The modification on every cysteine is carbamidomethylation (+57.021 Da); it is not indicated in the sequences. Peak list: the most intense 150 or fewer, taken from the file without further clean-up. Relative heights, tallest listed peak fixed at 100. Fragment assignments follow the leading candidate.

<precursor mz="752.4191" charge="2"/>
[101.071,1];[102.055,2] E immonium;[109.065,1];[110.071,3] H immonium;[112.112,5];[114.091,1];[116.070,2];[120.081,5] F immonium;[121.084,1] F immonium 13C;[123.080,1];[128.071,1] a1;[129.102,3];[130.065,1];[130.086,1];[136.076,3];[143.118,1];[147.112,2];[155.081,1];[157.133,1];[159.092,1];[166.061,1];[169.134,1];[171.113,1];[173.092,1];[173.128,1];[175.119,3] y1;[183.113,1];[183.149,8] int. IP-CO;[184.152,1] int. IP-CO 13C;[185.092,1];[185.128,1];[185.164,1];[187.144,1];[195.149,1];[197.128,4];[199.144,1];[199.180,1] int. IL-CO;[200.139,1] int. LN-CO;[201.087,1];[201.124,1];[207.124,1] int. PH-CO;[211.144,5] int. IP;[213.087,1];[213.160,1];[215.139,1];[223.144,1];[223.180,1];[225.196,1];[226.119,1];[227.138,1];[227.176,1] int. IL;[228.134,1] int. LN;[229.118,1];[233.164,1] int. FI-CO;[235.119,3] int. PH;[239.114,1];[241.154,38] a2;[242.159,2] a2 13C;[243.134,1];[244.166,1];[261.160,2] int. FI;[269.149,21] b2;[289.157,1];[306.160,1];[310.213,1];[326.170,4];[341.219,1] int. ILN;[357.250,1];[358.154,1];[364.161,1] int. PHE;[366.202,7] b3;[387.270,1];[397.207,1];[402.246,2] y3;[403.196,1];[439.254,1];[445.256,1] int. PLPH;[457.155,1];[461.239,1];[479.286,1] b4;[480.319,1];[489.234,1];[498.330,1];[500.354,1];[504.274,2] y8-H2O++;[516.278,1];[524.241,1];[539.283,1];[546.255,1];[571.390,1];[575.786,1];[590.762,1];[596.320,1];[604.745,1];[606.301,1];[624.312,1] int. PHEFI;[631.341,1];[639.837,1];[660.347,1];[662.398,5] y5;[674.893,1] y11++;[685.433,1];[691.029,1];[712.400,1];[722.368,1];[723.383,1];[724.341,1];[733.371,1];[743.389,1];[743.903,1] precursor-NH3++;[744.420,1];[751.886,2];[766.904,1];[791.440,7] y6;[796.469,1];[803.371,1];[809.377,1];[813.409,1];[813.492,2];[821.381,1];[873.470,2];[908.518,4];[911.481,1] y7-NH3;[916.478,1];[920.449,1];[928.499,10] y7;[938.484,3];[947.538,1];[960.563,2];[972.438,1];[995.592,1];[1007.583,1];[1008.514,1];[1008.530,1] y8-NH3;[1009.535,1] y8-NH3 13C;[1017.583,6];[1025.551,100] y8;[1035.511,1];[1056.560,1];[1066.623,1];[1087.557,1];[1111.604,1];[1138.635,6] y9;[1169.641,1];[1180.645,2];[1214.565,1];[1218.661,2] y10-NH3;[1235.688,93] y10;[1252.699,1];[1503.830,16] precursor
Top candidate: (+26.02)-EIPLPHEFILNR (probable)
Modified residues: an acetaldehyde adduct on the N-terminus
Error: -0.6 ppm
Cleavages seen: 9 of 11
Observed mass: 1502.824 Da
Residues the ladder does not order: F8-I9, L10-N11

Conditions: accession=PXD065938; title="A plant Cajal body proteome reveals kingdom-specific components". Species: Nicotiana benthamiana. Sample conditions: material: leaf nuclear fractions and isolated Cajal bodies; extract: fluorescence-activated sorted nuclei and particles, crosslink reversed; method: label-free, Orbitrap Exploris 480, top20 HCD; pooled peak list. Proteins were proteolysed with trypsin. Multiply charged fragments may be listed at their singly charged m/z, since the data were charge-deconvoluted.